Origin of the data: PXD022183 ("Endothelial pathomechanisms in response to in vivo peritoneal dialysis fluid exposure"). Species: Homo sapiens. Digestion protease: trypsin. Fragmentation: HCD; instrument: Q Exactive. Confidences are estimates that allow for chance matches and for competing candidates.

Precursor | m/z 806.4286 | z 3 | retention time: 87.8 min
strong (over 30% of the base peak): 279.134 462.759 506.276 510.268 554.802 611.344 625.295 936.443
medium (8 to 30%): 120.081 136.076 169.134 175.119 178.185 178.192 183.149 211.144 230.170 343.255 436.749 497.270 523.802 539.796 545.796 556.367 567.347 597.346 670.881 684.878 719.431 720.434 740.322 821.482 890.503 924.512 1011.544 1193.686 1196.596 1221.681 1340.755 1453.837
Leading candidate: (tmt)-RPTPQDSPIFLPVDDTSFR
Chance of being right: 99%
Molecular formula: C106[13C]4H170N27[15N]O33; Bond coverage: 10 of 18; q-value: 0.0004; Source protein: Fatty acid synthase (FASN, P49327); Location: 1405-1423; Order not fixed by the main ion series: R1-D6, P12-V13, T16-F18
Peak labels: 120.081 F immonium, 175.119 y1, 183.149 int. PI-CO, 211.144 int. PI, 230.170 tag ion, 462.759 b6(2+), 497.270 b7-H2O(2+), 506.276 b7(2+), 510.268 y4, 545.796 b8-H2O(2+), 554.802 b8(2+), 567.347 b3-NH3, 611.344 b9(2+), 625.295 y5, 684.878 b10(2+), 740.322 y6, 924.512 b6, 936.443 y8, 1011.544 b7, 1193.686 a9, 1196.596 y10, 1221.681 b9